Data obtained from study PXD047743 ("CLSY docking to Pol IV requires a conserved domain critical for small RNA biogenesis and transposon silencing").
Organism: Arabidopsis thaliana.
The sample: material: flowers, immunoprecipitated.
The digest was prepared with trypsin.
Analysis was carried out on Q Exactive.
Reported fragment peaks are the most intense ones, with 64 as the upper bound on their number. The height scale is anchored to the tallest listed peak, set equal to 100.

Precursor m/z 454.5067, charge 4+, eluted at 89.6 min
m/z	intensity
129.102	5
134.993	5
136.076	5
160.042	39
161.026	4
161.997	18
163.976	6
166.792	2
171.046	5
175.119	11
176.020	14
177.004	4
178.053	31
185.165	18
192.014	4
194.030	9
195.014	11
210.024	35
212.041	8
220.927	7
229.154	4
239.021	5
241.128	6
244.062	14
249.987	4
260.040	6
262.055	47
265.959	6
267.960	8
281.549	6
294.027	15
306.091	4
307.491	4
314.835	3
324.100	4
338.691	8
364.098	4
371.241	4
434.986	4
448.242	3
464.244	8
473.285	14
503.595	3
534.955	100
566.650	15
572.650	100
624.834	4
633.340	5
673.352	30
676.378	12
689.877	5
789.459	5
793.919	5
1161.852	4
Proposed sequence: VLTRPMGDRLPQIYR
Match confidence: firm
PTMs: none; Chemical formula: C80H135N25O21S; Error: -0.4 ppm; Explained intensity: 44%; Bond coverage: 8 of 14; Residues the ladder does not order: T3-R4, M6-D8, P11-Y14
Matched peaks:
136.076	imm Y
175.119	y1
185.165	a2
338.691	y5^2+
371.241	internal-LTR
473.285	y7^2+
534.955	y13^3+
572.650	y14^3+
624.834	y10^2+
673.352	y11^2+
676.378	y5
789.459	y6